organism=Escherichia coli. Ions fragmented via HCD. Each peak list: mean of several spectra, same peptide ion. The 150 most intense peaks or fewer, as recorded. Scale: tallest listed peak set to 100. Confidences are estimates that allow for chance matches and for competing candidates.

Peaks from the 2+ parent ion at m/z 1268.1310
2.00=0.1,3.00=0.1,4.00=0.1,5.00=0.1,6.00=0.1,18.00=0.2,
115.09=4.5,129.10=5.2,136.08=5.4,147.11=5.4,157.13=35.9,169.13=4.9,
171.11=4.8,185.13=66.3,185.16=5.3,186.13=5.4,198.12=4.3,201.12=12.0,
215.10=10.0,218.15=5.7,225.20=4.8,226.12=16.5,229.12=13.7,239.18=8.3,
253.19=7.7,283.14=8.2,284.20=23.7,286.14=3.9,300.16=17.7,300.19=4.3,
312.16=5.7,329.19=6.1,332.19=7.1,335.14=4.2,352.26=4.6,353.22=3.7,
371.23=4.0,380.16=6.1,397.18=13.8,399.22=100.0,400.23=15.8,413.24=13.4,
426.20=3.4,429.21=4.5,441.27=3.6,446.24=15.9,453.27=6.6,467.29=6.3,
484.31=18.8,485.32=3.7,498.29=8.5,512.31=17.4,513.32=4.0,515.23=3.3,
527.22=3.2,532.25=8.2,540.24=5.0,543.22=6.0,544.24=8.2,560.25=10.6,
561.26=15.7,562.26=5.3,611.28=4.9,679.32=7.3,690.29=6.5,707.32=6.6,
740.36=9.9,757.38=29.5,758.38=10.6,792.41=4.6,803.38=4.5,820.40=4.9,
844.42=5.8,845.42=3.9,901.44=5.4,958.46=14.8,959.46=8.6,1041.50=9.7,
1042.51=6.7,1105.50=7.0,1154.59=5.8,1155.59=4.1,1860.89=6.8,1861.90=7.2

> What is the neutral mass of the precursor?
Evaluating 2 × (m/z − 1.00728) gives 2534.247 Da.

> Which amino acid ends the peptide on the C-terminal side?
K (lysine).

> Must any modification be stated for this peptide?
Yes; oxidation on M14.

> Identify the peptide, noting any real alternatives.
ALVDIVPQGNYFLM[Oxidation]GGSPVDNNAK
Reliability: 0.99

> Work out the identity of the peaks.
ion	m/z
b4	399.22
b2	185.13
a2	157.13
y7	757.38
b3	284.20
a5	484.31
b5	512.31
internal PQ	226.12
y4	446.24
b4 isotope	400.23
y5	561.26
y10	958.46
internal PQGN	397.18
internal DI	229.12
y2-NH3	201.12
internal PQGNY	560.25
y7 isotope	758.38
internal VD	215.10
y7-NH3	740.36
y11-CH4SO	1041.50
y10 isotope	959.46
internal PQG	283.14
y5-NH3	544.24
y18-CH4SO isotope	1861.90
y3	332.19
y11	1105.50
y18-CH4SO	1860.89
y11-CH4SO isotope	1042.51
internal PQGNYF	707.32
y8	844.42
y12-CH4SO	1154.59
y2	218.15
internal PVD	312.16
y9	901.44
y1	147.11
imm(Y)	136.08
b2 isotope	186.13
y5 isotope	562.26
y1-H2O	129.10
internal PVDNN	540.24
internal PVDNNA	611.28
y4-NH3	429.21
internal PQ-CO	198.12
internal GNY	335.14
y12-CH4SO isotope	1155.59
a4	371.23
b5 isotope	513.32
y8 isotope	845.42
a5 isotope	485.32
internal LVDI	441.27
internal PVDN	426.20

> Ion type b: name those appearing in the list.
b2, b3, b4 and b5.

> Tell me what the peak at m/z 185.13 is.
The ion b2 accounts for m/z 185.13: the first 2 residues (AL), charge 1+.